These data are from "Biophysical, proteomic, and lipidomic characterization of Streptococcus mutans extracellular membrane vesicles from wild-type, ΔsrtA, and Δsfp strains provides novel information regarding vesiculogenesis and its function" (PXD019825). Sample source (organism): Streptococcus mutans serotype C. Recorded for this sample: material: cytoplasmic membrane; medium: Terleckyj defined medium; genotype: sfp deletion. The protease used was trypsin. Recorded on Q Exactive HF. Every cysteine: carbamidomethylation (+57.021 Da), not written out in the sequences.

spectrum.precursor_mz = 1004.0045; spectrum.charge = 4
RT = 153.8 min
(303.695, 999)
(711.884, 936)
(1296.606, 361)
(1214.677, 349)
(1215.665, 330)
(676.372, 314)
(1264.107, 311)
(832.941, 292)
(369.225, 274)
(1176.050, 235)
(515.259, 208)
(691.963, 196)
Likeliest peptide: RTVALSGLDTLSHALESYVSVMASDFTRPWSM[Oxidation]EAIR (35%) / RTVALSGLDTLSHALESYVSVM[Oxidation]ASDFTRPWSMEAIR (25%)
Peaks accounted for, assuming the first: 711.884 [b14²⁺], 1214.677 [b12], 676.372 [b13²⁺], 832.941 [b16²⁺]